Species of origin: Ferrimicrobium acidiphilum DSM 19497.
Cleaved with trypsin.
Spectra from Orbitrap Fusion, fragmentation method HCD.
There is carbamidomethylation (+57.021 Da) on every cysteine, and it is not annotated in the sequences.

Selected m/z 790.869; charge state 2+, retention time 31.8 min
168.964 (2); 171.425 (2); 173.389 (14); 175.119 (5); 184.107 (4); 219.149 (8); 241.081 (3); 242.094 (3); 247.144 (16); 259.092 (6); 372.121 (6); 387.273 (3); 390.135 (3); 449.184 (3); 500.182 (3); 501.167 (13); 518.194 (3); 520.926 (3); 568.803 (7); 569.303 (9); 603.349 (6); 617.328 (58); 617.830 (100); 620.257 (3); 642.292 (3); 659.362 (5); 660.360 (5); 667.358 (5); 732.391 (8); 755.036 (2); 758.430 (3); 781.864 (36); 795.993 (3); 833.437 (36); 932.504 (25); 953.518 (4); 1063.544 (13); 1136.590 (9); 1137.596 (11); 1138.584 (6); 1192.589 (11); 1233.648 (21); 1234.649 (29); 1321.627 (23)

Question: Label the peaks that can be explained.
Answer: y1 +R = 175.119, y3 +IV = 387.273, y5 +SE = 603.349, y6 +E = 732.391, y7 +T = 833.437, y8 +V = 932.504, y9 +M = 1063.544, y10 +E = 1192.589, y11 +E = 1321.627, b4 = 518.194, b2-H2O = 242.094, b3-NH3 = 372.121, b4-H2O = 500.182, b4-NH3 = 501.167, parent-H2O++ = 781.864, internal-MEE = 390.135

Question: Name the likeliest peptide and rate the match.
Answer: QMEEMVTESEIVR
Certainty: very strong, 99%

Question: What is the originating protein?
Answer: F0F1 ATP synthase subunit B (FEAC_08010, A0A0D8FYF9), residues 86 to 98.

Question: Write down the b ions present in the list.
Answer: b4.

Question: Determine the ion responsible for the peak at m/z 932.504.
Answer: Peak m/z 932.504 -> y8: the last 8 residues (VTESEIVR), charge 1+.

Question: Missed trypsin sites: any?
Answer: No.